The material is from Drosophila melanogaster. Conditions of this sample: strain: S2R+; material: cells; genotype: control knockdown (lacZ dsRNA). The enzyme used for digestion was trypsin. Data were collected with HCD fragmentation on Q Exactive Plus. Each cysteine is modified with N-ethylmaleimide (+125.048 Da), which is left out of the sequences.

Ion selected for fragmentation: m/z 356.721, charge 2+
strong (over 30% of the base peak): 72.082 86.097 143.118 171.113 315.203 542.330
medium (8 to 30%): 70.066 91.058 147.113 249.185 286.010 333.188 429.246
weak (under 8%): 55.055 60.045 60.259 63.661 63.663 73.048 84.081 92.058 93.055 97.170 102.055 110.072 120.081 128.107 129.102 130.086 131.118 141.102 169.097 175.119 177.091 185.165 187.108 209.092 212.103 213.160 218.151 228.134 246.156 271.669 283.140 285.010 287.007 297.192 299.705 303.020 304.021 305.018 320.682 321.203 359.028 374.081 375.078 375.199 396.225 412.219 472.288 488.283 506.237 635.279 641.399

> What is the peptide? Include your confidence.
AVINPAK
Conf.: near certain, 99%

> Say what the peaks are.
147.113: y1
218.151: y2
315.203: y3
429.246: y4
542.330: y5
271.669: y5^2
641.399: y6
321.203: y6^2
171.113: b2
129.102: y1-H2O
130.086: y1-NH3
297.192: y3-H2O
412.219: y4-NH3
143.118: a2
141.102: internal-PA-CO
169.097: internal-PA
185.165: internal-VI-CO
212.103: internal-NP
213.160: internal-VI
228.134: internal-IN
283.140: internal-NPA
396.225: internal-INPA
70.066: imm(P)
72.082: imm(V)
84.081: imm(K-NH3)
86.097: imm(L/I)

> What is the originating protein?
Fatty acid synthase (FASN1, B7Z001), residues 1188 to 1194; number of other genes with the same peptide: 1.

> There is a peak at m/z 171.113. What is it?
m/z 171.113: b2, the first 2 residues (AV), charge 1+.